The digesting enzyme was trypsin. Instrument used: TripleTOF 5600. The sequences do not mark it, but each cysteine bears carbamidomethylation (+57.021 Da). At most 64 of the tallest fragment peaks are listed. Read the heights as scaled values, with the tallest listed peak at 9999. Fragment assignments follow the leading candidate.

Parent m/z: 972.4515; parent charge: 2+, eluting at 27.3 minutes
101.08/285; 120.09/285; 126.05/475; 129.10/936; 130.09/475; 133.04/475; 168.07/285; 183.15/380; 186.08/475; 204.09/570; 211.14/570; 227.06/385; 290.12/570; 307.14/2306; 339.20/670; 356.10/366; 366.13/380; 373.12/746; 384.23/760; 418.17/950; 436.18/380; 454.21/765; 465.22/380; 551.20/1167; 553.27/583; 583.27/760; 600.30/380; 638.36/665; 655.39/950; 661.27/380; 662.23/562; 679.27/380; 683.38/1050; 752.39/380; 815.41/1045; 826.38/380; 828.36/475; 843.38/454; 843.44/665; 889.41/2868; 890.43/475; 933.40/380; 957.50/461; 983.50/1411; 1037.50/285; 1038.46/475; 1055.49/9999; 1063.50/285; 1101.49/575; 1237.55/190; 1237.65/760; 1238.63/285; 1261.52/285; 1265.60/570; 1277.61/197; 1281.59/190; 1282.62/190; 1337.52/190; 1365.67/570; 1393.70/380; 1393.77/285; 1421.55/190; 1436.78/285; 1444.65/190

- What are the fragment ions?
  - 307.14: y2
- 436.18: y3
- 551.20: y4
- 679.27: y5
- 889.41: y7
- 1101.49: y9
- 1261.52: y10
- 384.23: b3
- 683.38: b6
- 1055.49: b9
- 1393.70: b12
- 129.10: y1-H2O
- 130.09: y1-NH3
- 290.12: y2-NH3
- 418.17: y3-H2O
- 553.27: b5-NH3
- 826.38: b7-NH3
- 1037.50: b9-H2O
- 1038.46: b9-NH3
- 339.20: internal PLQ

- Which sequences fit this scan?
  1. NLREGICPDPLQDECK - 99%

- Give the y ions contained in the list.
  y2, y3, y4, y5, y7, y9 and y10.

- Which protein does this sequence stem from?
  Serotransferrin (TF, P19134), residues 344 to 359; the same sequence is also encoded elsewhere (other genes: 1).